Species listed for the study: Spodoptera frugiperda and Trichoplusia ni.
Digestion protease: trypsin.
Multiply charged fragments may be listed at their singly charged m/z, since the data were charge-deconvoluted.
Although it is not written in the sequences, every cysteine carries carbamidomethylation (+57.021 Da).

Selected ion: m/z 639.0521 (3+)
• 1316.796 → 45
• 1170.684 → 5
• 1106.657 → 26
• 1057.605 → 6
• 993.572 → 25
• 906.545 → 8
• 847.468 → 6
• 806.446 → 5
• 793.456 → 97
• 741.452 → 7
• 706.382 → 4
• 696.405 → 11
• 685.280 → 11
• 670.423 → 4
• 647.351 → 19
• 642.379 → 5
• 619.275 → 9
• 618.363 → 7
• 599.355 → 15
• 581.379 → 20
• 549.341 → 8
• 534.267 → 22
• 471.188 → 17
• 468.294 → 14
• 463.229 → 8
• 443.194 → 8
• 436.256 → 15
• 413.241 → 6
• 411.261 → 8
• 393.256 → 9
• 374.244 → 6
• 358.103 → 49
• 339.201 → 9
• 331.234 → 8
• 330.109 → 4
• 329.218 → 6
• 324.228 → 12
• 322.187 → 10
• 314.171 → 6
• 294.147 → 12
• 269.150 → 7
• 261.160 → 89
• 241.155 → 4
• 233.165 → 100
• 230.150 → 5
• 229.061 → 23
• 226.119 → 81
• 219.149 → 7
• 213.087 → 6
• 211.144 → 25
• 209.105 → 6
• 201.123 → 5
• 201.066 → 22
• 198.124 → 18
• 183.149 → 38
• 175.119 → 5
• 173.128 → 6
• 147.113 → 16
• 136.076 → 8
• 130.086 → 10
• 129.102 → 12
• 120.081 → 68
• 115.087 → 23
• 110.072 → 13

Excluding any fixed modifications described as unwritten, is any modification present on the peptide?
No modifications to list.

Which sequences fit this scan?
LFLPQPILSLPDLHALK [99%]

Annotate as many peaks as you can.
147.113 y1 | 331.234 y3 | 468.294 y4 | 581.379 y5 | 793.456 y7 | 906.545 y8 | 993.572 y9 | 1106.657 y10 | 1316.796 y12 | 261.160 b2 | 374.244 b3 | 599.355 b5 | 696.405 b6 | 129.102 y1-H2O | 130.086 y1-NH3 | 233.165 a2 | 173.128 int(LS-CO) | 183.149 int(LP-CO) | 198.124 int(PQ-CO) | 201.123 int(LS) | 209.105 int(HA) | 211.144 int(LP) | 213.087 int(PD) | 226.119 int(PQ) | 322.187 int(LHA) | 324.228 int(PIL) | 339.201 int(LPQ) | 411.261 int(PILS) | 436.256 int(LPQP) | 463.229 int(PDLH) | 534.267 int(PDLHA) | 549.341 int(PQPIL) | 647.351 int(PDLHAL) | 110.072 immonium H | 120.081 immonium F

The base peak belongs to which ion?
mz=233.165; ion=a2; description=the first 2 residues (LF), charge 1+, minus CO